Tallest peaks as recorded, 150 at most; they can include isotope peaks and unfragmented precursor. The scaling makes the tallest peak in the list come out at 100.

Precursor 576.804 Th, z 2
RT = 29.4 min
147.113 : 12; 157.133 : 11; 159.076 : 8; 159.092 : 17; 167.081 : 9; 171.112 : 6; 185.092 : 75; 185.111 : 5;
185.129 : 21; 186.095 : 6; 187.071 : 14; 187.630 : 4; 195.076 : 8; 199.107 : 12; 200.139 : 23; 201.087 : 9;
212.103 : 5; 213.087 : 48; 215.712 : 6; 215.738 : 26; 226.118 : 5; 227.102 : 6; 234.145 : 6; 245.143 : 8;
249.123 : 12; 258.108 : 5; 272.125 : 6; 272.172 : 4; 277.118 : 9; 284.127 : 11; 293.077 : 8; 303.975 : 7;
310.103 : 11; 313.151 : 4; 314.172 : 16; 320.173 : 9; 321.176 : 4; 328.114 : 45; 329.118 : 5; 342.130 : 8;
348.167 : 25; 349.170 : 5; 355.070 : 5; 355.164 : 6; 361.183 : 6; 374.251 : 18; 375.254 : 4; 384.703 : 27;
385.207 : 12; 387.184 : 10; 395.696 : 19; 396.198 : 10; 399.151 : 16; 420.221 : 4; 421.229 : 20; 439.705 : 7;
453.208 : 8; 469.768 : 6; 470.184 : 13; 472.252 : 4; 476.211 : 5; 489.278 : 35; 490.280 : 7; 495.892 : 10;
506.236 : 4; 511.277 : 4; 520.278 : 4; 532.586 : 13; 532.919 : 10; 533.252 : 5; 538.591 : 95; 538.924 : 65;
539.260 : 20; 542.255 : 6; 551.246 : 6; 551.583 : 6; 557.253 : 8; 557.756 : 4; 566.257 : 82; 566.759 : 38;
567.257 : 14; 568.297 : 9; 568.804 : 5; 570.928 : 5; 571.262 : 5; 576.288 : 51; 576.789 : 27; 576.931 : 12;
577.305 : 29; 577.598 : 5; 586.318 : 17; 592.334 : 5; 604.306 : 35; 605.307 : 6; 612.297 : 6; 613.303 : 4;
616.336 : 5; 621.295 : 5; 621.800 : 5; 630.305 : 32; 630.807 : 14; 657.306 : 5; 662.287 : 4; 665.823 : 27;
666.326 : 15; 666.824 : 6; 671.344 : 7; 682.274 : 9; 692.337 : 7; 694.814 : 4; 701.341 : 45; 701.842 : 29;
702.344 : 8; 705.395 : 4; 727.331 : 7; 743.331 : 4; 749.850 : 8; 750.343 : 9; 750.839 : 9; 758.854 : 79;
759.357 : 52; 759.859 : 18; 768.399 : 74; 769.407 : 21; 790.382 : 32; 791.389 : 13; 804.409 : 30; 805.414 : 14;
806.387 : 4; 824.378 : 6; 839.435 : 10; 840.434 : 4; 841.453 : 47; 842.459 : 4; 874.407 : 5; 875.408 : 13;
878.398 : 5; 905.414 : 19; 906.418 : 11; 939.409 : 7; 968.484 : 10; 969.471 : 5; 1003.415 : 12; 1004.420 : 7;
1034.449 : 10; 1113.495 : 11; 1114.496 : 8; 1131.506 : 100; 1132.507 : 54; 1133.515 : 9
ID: LAEAPGAAEAPR (very likely)
Modified residues: none | Chemical formula: C49H81N15O17 | Calculated monoisotopic mass: 1151.5935 Da | Intensity explained: 10% | Backbone bonds with an ion: 6 of 11 | Species: Bos taurus | Observed mass: 1151.593 Da
Peak annotations: 157.133 a2; 185.129 b2; 272.172 y2; 314.172 b3; 384.703 y8^2; 385.207 y8^2 iso1; 420.221 y9^2; 472.252 y4; 568.297 precursor-NH3^2; 568.804 precursor-NH3^2 iso1; 671.344 y7; 768.399 y8; 769.407 y8 iso1; 839.435 y9; 840.434 y9 iso1; 968.484 y10

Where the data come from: Sample: Bos taurus. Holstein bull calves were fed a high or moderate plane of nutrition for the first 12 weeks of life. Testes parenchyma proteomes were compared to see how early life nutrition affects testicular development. The sample: material: testes parenchyma. The proteins had been digested by trypsin. The mass spectrometer used was Q Exactive, with HCD as the fragmentation method.